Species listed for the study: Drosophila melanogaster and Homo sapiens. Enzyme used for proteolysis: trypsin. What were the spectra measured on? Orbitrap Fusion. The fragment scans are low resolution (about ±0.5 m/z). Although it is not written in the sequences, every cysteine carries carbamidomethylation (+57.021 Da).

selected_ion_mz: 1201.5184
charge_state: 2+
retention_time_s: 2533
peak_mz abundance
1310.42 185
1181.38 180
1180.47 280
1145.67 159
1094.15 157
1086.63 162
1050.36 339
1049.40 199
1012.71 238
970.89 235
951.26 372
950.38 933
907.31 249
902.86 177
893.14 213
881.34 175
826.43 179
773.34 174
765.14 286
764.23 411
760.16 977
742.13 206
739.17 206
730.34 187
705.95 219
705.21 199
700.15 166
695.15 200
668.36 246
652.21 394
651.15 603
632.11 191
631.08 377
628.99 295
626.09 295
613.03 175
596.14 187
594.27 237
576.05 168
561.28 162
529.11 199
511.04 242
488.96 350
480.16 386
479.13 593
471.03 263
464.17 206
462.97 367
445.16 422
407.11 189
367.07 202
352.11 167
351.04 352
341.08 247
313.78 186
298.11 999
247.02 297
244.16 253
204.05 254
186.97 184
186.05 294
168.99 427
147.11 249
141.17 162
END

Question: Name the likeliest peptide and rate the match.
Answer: MDTDPAEFWEMVGELGDGAFGK (99%)

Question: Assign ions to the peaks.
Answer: 760.16 = b7, 950.38 = y10, 651.15 = y7, 479.13 = y5, 764.23 = y8, 631.08 = b6, 951.26 = y10 isotope, 462.97 = b4, 351.04 = y3, 247.02 = b2, 186.05 = y2-H2O, 1180.47 = y12, 204.05 = y2, 147.11 = y1, 907.31 = b8, 594.27 = y6, 742.13 = b7-H2O, 1049.40 = y11, 632.11 = b6 isotope, 1181.38 = y12 isotope, 613.03 = b6-H2O